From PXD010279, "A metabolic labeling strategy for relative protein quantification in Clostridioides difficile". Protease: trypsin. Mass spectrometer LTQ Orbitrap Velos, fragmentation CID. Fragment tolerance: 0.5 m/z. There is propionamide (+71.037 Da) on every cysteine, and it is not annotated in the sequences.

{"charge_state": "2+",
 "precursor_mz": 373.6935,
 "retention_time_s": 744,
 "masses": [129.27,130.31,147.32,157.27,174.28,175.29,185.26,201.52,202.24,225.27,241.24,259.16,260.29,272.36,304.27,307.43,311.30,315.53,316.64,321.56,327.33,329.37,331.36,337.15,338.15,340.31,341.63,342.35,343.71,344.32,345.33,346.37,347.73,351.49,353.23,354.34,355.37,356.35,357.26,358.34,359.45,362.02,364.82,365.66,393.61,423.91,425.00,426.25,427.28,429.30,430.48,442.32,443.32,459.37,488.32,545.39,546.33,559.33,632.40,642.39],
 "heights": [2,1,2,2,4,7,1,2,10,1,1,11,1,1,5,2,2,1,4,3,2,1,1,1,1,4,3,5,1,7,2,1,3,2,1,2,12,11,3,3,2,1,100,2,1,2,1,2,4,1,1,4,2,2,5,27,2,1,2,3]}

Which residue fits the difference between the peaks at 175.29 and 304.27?
Here the gap is 128.98, a match for glutamate (E) with its residue mass of 129.04.

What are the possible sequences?
NSGIAER, 98%

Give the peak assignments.
157.27 = y1-H2O+, 174.28 = a2+, 175.29 = y1+, 202.24 = b2+, 259.16 = b3+, 304.27 = y2+, 355.37 = b4-NH3+, 364.82 = p-H2O++, 488.32 = y4+, 545.39 = y5+, 546.33 = y5+ isotope

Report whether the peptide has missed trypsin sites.
None present.

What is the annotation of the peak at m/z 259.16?
The m/z 259.16 peak is b3+, meaning the first 3 residues (NSG), charge 1+.

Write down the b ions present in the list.
b2 and b3.

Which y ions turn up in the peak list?
y1, y2, y4 and y5.